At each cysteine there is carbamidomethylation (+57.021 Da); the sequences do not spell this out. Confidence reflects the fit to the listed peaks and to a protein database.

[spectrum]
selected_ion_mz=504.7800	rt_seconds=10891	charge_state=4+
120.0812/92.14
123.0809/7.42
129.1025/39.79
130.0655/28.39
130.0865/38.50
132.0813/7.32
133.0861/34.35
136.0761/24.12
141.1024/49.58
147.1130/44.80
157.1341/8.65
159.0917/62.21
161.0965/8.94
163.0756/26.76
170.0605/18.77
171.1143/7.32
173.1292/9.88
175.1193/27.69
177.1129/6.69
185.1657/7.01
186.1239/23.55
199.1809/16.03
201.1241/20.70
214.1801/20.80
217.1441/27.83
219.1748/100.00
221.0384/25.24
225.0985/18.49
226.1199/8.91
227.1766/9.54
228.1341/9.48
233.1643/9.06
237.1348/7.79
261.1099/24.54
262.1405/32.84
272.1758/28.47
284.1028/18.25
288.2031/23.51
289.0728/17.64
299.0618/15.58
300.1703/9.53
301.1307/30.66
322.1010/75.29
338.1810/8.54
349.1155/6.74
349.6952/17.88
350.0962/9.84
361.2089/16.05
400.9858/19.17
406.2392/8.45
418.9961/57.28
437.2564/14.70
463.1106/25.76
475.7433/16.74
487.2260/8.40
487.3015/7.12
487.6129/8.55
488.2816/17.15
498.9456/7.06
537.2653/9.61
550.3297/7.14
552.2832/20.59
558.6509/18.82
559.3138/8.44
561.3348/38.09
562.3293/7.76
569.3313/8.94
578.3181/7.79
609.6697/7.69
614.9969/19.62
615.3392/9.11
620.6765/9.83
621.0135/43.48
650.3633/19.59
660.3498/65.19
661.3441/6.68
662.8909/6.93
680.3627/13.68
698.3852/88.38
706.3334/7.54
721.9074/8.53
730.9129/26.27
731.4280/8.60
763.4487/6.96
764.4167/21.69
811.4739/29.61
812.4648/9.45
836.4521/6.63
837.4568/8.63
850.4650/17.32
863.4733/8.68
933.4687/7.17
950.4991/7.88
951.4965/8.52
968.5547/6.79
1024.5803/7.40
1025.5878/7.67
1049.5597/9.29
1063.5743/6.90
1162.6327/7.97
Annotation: {"147.1130": "y1", "262.1405": "y2", "361.2089": "y3", "698.3852": "y6", "349.6952": "y6 2+", "811.4739": "y7", "406.2392": "y7 2+", "1024.5803": "y9", "569.3313": "y10 2+", "730.9129": "y13 2+", "487.6129": "y13 3+", "558.6509": "y15 3+", "620.6765": "y16 3+", "130.0865": "y1-NH3", "721.9074": "y13-H2O 2+", "129.1025": "a1", "338.1810": "internal LHS", "159.0917": "imm(W)", "1025.5878": "y9 M+1"}
Leading candidate: [+43.0058]-IWNVHSVLNVLHSLVDK - 99%
Modified residues: carbamylation on the N-terminus | Monoisotopic mass: 2015.0952 Da | Error: -2.2 ppm | Matched intensity: 24% | Bonds covered: 10 of 16 | Taxon: Homo sapiens | Neutral mass: 2015.091 Da | Order not fixed by the main ion series: N3-V4, H5-V7, N9-V10, H12-L14

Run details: Taxon: Homo sapiens. HEK293 protein digest; peptides focused on 7 cm IPG strips (pH 3-10 linear or other gradients), strips cut into pieces, peptides eluted and analysed by LC-MS/MS on a Q Exactive. Peptides were generated by digestion with trypsin. Precursor fragmentation: HCD.